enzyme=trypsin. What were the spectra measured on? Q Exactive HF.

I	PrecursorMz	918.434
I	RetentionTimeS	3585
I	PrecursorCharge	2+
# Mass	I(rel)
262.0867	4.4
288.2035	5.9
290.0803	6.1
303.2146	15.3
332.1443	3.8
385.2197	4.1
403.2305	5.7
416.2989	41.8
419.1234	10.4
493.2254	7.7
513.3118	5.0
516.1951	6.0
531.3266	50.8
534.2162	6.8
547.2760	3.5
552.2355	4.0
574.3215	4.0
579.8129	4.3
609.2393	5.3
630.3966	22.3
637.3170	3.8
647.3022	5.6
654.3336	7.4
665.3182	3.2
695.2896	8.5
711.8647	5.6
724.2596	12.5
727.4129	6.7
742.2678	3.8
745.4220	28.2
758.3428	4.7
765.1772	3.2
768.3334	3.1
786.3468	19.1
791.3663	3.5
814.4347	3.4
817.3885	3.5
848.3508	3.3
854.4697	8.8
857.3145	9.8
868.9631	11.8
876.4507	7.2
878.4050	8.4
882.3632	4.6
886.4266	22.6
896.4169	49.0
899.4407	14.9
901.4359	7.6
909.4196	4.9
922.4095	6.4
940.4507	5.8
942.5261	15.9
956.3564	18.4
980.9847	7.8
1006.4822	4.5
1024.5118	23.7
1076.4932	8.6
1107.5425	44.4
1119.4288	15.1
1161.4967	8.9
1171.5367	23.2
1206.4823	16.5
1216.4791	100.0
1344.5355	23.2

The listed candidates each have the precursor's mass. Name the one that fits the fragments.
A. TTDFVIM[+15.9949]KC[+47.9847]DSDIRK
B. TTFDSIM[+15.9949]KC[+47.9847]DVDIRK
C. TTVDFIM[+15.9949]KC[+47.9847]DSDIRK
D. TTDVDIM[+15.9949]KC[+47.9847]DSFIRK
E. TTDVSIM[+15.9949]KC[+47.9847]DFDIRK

TTFDSIM[+15.9949]KC[+47.9847]DVDIRK, candidate B. b and y ions matched to peaks: 5 for A, 13 for B, 5 for C, 3 for D and 4 for E.

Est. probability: 0.90
Fragment ions: 303.21 is y_2, 416.30 is y_3, 531.33 is y_4, 630.40 is y_5, 745.42 is y_6, 896.42 is y_7, 1024.51 is y_8, 1171.54 is y_9, 817.39 is y_13^2, 552.24 is b_5, 665.32 is b_6, 940.45 is b_8, 1206.48 is b_10, 513.31 is y_4-18, 727.41 is y_6-18, 878.41 is y_7-18, 1107.54 is y_9-64, 534.22 is b_5-18, 647.30 is b_6-18, 876.45 is b_8-64, 637.32 is a_6, 909.42 is prec-18^2, 385.22 is internal-DIR